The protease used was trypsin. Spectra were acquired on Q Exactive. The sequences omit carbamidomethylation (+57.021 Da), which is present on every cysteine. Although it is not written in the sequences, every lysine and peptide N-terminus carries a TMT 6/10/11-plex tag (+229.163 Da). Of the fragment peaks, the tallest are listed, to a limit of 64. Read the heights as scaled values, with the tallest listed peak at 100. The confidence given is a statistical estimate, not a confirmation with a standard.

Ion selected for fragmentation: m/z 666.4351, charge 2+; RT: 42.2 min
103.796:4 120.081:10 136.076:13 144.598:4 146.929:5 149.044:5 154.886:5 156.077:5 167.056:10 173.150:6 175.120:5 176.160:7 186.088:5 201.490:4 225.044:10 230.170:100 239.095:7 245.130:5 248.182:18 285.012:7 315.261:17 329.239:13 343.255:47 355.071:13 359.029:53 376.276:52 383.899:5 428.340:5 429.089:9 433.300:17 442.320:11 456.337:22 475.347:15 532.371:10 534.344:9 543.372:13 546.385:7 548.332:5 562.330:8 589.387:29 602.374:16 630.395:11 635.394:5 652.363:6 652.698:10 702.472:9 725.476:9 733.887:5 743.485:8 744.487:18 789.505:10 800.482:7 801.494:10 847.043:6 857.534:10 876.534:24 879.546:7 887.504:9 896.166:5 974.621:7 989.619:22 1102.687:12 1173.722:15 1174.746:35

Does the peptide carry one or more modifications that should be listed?
No reportable modification.

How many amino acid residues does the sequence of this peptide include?
Length: 9 residues.

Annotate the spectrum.
376.276 -> y1 +K; 475.347 -> y2 +V; 532.371 -> y3 +G; 589.387 -> y4 +G; 702.472 -> y5 +L; 789.505 -> y6 +S; 876.534 -> y7 +S; 989.619 -> y8 +L; 343.255 -> b1 +L; 456.337 -> b2 +L; 543.372 -> b3 +S; 630.395 -> b4 +S; 743.485 -> b5 +L; 857.534 -> b7 +GG; 725.476 -> b5-H2O; 315.261 -> a1; 428.340 -> a2; 230.170 -> cleaved tag

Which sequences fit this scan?
LLSSLGGVK 99%

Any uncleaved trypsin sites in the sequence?
Missed sites: 0.

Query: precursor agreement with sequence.
Expected m/z 666.4368; deviation -2.5 ppm.

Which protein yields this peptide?
Stalled ribosome sensor GCN1 (Gcn1, E9PVA8), residues 591 to 599.

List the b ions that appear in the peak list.
b1, b2, b3, b4, b5 and b7.